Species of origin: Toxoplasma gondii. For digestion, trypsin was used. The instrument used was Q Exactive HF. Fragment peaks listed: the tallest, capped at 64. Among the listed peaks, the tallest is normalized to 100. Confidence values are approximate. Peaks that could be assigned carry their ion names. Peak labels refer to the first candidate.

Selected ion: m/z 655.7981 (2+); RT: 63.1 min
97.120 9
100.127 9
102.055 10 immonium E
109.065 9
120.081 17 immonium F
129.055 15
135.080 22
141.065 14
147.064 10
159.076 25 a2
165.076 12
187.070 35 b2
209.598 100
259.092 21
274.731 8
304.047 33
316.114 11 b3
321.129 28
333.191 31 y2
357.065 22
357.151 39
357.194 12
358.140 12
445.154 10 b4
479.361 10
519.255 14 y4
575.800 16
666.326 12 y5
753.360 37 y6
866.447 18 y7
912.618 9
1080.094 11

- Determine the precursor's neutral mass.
  Result 1309.582 Da; calc: (m/z − 1.00728) × 2.

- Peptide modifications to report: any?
  No modification to report.

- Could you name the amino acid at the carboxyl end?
  Lysine, symbol K.

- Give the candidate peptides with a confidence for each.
  GEEEISFADWK
P(correct): 0.99
Also possible: nothing close